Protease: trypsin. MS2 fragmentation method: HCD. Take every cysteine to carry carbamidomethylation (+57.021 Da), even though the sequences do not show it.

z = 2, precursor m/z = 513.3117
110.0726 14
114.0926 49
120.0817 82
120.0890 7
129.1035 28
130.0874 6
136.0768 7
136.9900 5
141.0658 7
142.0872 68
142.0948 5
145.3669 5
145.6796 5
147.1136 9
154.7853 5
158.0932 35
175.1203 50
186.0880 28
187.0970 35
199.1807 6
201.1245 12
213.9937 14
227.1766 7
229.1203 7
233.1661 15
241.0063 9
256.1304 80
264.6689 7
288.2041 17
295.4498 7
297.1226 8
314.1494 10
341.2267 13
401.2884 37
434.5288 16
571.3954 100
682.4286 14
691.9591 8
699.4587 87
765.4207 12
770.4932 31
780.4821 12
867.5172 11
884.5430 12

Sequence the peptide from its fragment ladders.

Precursor (2+) at m/z 513.3117: neutral mass 1024.609 Da.

y ions, from the C-terminus, starting at water plus a proton (19.018):
y1 175.1203: +156.1025 = R
y2 288.2041: +113.0838 = L/I
y3 401.2884: +113.0843 = L/I
y5 571.3954: +170.1070 = perhaps A + V, or G + L/I (order unknown)
y6 699.4587: +128.0633 = Q
y7 770.4932: +71.0345 = A
y8 884.5430: +114.0498 = N
From: last y ion; to: whole peptide (MH+); difference: 141.07 = V with the terminal +42.01

b ions in order from the N-terminus, measured from a proton (1.007):
b1 142.0872: +141.0799 = V with the terminal +42.01
b2 256.1304: +114.0432 = N

So far the sequence reads [Acetyl]-VNAQ<170.1070>LLR, with masses in place of the unread parts. I and L are not distinguished.

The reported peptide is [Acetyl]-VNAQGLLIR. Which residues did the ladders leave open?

GL accounts for the 170.1070 gap (calc. 170.106).
The whole peptide comes to 1024.603 Da, against 1024.609 measured.

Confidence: almost certain
Matched peaks:
114.0926	a1
142.0872	b1
158.0932	y1-17
175.1203	y1
186.0880	int(NA)
199.1807	int(LL-28)
227.1766	int(LL)
256.1304	b2
288.2041	y2
314.1494	int(NAQ)
401.2884	y3
571.3954	y5
682.4286	y6-17
699.4587	y6
770.4932	y7
867.5172	y8-17
884.5430	y8